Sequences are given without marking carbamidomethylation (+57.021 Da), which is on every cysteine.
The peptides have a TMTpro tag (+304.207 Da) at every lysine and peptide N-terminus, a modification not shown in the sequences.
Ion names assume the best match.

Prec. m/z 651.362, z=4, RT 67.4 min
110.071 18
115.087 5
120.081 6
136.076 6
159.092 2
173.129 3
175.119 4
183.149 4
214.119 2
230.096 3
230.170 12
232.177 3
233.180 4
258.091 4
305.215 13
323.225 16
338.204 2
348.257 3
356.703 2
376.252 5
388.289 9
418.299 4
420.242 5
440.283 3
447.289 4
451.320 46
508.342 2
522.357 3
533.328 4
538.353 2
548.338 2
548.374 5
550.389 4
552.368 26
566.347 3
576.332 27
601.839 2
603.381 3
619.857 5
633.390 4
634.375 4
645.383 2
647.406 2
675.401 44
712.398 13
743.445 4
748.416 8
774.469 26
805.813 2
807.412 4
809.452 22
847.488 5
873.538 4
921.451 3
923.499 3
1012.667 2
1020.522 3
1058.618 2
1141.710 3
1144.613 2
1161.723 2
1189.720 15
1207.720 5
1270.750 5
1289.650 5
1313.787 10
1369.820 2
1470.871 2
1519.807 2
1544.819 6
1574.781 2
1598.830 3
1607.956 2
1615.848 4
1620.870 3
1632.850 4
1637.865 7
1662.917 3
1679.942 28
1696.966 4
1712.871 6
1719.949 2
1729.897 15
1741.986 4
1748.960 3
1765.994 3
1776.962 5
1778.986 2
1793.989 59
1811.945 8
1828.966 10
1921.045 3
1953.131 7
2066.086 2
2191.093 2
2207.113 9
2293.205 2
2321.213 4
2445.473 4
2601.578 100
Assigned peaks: b15 at 1793.99 | y1 at 451.32 | b4 at 675.40 | b14 at 1679.94 | b3 at 576.33 | b5 at 774.47 | y2 at 552.37 | y4 at 809.45 | y13 at 1729.90 | whole tag at 305.22 | y3 at 712.40 | b10 at 1313.79 | y14 at 1828.97 | y14-17 at 1811.95 | y11 at 1544.82 | y13-17 at 1712.87 | b1 at 376.25 | b15-17 at 1776.96 | y9 at 1289.65 | y12 at 1615.85 | int PC at 258.09 | b6 at 873.54 | b2 at 447.29 | y12-17 at 1598.83 | int PC-28 at 230.10 | b14-17 at 1662.92 | a15 at 1765.99 | a1 at 348.26 | y5 at 923.50 | a4 at 647.41 | b8 at 1058.62 | a3 at 548.34 | int VN at 214.12 | y3(2+) at 356.70
Leading candidate: AAEVVVNAVRPGPDNPCTK
Confidence in the match: almost certain
Mods: only the fixed ones; Chemical formula: C100[13C]14H190N28[15N]4O34S; Calculated monoisotopic mass: 2601.4194 Da; Matched intensity: 52%; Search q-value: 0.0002; Source protein: AP-4 complex accessory subunit Tepsin (Tepsin, G3V8Y7); Residues: 188-206; Organism: Rattus norvegicus; Measured neutral mass: 2601.419 Da; Order not fixed by the main ion series: V9-R10, P11-D14

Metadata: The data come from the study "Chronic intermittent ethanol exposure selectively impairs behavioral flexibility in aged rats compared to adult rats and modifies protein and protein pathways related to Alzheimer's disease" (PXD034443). Organism: Rattus norvegicus. Sample details: material: hippocampus; time: young adult (8 weeks old at start); tmt mix: ethanol gavage and water gavage rats; fraction: 6. Digest: trypsin. Spectra were acquired on Q Exactive HF.